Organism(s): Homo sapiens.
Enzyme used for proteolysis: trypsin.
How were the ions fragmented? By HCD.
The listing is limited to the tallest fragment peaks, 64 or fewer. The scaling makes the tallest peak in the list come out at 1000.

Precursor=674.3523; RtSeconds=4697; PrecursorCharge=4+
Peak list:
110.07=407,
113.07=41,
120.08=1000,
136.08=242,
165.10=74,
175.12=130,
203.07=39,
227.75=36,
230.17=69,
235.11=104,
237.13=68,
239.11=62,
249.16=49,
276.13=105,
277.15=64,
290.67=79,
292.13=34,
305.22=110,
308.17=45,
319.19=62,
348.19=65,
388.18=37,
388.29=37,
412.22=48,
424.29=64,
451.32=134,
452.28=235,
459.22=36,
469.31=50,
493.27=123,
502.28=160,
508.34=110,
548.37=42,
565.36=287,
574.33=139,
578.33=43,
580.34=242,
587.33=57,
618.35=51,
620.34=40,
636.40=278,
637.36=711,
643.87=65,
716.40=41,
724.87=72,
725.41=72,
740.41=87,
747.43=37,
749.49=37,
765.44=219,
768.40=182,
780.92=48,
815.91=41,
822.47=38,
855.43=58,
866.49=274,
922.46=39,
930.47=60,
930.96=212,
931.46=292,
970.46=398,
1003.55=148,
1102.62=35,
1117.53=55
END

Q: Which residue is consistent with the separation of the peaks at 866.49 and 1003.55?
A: The residue matching the gap of 137.06 is histidine (H), residue mass 137.06.

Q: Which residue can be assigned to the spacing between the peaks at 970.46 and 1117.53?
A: The residue mass of phenylalanine (F) is 147.07, which matches the gap of 147.07.

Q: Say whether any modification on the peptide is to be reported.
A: Yes, modified as follows: a TMTpro tag on the N-terminus and a TMTpro tag on K19.

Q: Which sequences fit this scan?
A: [TMTpro]-FQGMSDFQYLAVHTEAGGK[TMTpro]
Assignment confidence: 99%

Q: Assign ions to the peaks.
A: 110.07 [H immonium], 120.08 [F immonium], 136.08 [Y immonium], 203.07 [internal-SD], 237.13 [internal-VH], 239.11 [internal-HT], 249.16 [internal-YL-28], 276.13 [internal-FQ], 277.15 [internal-YL], 292.13 [internal-QY], 305.22 [intact tag], 308.17 [internal-AVH], 348.19 [internal-YLA], 424.29 [a1], 451.32 [y1], 452.28 [b1], 493.27 [y7-18^2], 502.28 [y7^2], 508.34 [y2], 565.36 [y3], 578.33 [y9-18^2], 580.34 [b2], 587.33 [y9^2], 620.34 [b3-17], 636.40 [y4], 637.36 [b3], 643.87 [y10^2], 716.40 [y11-18^2], 725.41 [y11^2], 740.41 [a4], 747.43 [y5-18], 765.44 [y5], 768.40 [b4], 780.92 [y12-17^2], 855.43 [b5], 866.49 [y6], 970.46 [b6], 1003.55 [y7], 1102.62 [y8], 1117.53 [b7]

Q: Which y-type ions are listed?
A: y1, y2, y3, y4, y5, y6, y7, y8, y9, y10 and y11.

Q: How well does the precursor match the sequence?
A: That is an error of +1.2 ppm, since the calculated m/z is 674.3515.

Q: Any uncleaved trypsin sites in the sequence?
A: No, none.

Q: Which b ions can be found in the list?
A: b1, b2, b3, b4, b5, b6 and b7.